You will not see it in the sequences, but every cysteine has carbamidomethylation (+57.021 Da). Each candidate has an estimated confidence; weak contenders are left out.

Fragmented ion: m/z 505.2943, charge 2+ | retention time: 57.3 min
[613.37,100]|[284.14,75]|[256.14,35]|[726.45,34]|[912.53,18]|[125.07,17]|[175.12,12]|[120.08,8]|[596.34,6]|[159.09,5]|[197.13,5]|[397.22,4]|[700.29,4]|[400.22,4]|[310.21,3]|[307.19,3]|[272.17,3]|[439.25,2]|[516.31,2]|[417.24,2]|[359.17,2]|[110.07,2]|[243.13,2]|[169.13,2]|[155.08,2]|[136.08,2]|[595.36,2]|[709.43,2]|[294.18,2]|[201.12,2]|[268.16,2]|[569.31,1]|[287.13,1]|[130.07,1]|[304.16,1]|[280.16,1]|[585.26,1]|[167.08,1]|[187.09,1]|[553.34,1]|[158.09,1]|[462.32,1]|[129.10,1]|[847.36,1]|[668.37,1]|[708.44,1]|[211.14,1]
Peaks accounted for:
175.12 y1
304.16 y2
417.24 y3
516.31 y4
613.37 y5
307.19 y5(2+)
726.45 y6
912.53 y7
284.14 b2
397.22 b3
158.09 y1-NH3
287.13 y2-NH3
400.22 y3-NH3
595.36 y5-H2O
596.34 y5-NH3
708.44 y6-H2O
709.43 y6-NH3
256.14 a2
169.13 internal PV-CO
197.13 internal PV
211.14 internal IP
243.13 internal LE
310.21 internal IPV
439.25 internal PVLE
159.09 immonium W
Interpretation: PWIPVLER
Conf.: confident
Lower-ranked matches: none
Calculated monoisotopic mass: 1008.5757 Da; Explained intensity: 85%; Protein match: DNA oxidative demethylase ALKBH2 (ALKBH2, Q6NS38); Measured neutral mass: 1008.574 Da; Order not fixed by the main ion series: none

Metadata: The sample was prepared from Homo sapiens. The digestion used trypsin. The spectra were recorded with HCD fragmentation.